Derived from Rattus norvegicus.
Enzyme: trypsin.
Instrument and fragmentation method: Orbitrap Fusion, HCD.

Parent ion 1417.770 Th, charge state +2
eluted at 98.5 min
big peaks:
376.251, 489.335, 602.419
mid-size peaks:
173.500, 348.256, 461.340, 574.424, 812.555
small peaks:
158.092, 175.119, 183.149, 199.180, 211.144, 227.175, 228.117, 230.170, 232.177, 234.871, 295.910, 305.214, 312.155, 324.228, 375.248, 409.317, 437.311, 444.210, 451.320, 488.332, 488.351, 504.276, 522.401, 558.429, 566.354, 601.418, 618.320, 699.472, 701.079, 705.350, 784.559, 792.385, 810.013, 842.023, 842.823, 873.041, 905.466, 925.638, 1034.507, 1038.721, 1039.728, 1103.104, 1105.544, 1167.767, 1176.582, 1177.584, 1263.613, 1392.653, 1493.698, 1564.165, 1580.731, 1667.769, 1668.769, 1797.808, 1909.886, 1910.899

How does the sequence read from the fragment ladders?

The 2+ precursor ion, m/z 1417.770, has neutral mass 2833.525 Da.

For the y series, read from the C-terminus and start from water plus a proton (19.018):
y1 175.119: +156.101 = R
y? 504.276: +329.157 = an unresolved gap
y? 618.320: +114.044 = N
y? 705.350: +87.030 = S
y? 792.385: +87.035 = S
y? 905.466: +113.081 = L/I
y? 1034.507: +129.041 = E
y? 1105.544: +71.037 = A
y? 1176.582: +71.038 = A
y? 1263.613: +87.031 = S
y? 1392.653: +129.040 = E
y? 1493.698: +101.045 = T
y? 1580.731: +87.033 = S
y? 1667.769: +87.038 = S
y? 1909.886: +242.117 = a gap that may be E + L/I, or N + Q (this step gives no order)
Last y ion to MH+: 924.65 = an unresolved gap

b-ion series, N-terminus onward, starting at 1.007 (a proton):
b1 376.251: +375.244 = A with the terminal +304.21
b2 489.335: +113.084 = L/I
b3 602.419: +113.084 = L/I
b4 699.472: +97.053 = P
b5 812.555: +113.083 = L/I
b6 925.638: +113.083 = L/I
b7 1038.721: +113.083 = L/I
b8 1167.767: +129.046 = E

So far the sequence reads [TMTpro]-ALLPLLLESSTESAAELSSN<329.157>R, with masses in place of the unread parts. Each L may be isoleucine.

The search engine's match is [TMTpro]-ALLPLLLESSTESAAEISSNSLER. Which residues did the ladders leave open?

The gap of 329.157 is SLE, calculated 329.159.
Whole peptide: calculated 2833.525 Da, measured 2833.525.

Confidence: confident
Labelled peaks:
| m/z | ion |
|---|---|
| 158.092 | y1-NH3 |
| 175.119 | y1 |
| 183.149 | internal-LP-CO |
| 199.180 | internal-LL-CO |
| 211.144 | internal-LP |
| 227.175 | internal-LL |
| 305.214 | whole tag |
| 324.228 | internal-LLP |
| 348.256 | a1 |
| 376.251 | b1 |
| 437.311 | internal-LLPL |
| 444.210 | internal-NSLE |
| 461.340 | a2 |
| 489.335 | b2 |
| 504.276 | y4 |
| 566.354 | internal-PLLLE |
| 574.424 | a3 |
| 602.419 | b3 |
| 618.320 | y5 |
| 699.472 | b4 |
| 705.350 | y6 |
| 784.559 | a5 |
| 792.385 | y7 |
| 812.555 | b5 |
| 905.466 | y8 |
| 925.638 | b6 |
| 1034.507 | y9 |
| 1038.721 | b7 |
| 1039.728 | b7 isotope |
| 1105.544 | y10 |
| 1167.767 | b8 |
| 1176.582 | y11 |
| 1177.584 | y11 isotope |
| 1263.613 | y12 |
| 1392.653 | y13 |
| 1493.698 | y14 |
| 1580.731 | y15 |
| 1667.769 | y16 |
| 1909.886 | y18 |
| 1910.899 | y18 isotope |